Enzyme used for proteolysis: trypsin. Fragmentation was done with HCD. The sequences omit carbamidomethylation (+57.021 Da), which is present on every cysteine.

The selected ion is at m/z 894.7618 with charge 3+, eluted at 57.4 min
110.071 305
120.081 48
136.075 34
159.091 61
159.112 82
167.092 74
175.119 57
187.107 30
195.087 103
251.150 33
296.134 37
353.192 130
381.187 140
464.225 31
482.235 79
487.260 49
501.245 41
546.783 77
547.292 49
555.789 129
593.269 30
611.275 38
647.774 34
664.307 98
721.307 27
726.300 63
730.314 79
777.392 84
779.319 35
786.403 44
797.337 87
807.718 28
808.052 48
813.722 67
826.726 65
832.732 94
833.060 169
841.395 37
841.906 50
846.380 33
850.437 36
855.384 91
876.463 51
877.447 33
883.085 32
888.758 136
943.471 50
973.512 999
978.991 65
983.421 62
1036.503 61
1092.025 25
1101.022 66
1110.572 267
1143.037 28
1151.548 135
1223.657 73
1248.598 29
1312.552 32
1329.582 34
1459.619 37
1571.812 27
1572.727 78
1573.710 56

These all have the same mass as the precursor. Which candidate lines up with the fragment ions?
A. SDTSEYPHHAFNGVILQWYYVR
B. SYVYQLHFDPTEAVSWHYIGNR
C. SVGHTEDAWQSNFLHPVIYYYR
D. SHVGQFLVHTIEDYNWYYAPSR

(C)
Series b and y, matched ions: 2 for A, 1 for B, 30 for C and 3 for D.

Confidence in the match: 99%
Marked peaks: 175.12 y1, 501.25 y3, 664.31 y4, 777.39 y5, 876.46 y6, 973.51 y7, 487.26 y7²⁺, 1110.57 y8, 555.79 y8²⁺, 1223.66 y9, 1571.81 y12, 786.40 y12²⁺, 850.44 y13²⁺, 943.47 y14²⁺, 978.99 y15²⁺, 1036.50 y16²⁺, 1101.02 y17²⁺, 1151.55 y18²⁺, 813.72 y19³⁺, 1248.60 y20²⁺, 832.73 y20³⁺, 187.11 b2, 381.19 b4, 482.24 b5, 611.28 b6, 726.30 b7, 797.34 b8, 983.42 b9, 1312.55 b12, 1459.62 b13, 730.31 b13²⁺, 855.38 b15²⁺, 1092.03 y17-H2O²⁺, 1143.04 y18-NH3²⁺, 464.23 b5-H2O, 593.27 b6-H2O, 647.77 b12-H2O²⁺, 721.31 b13-H2O²⁺, 846.38 b15-H2O²⁺, 159.11 a2, 353.19 a4, 888.76 prec-H2O³⁺, 167.09 internal GH-CO, 195.09 internal GH, 251.15 internal LH, 296.13 internal GHT, 110.07 imm. H, 120.08 imm. F, 136.08 imm. Y, 159.09 imm. W, 833.06 y20³⁺ M+1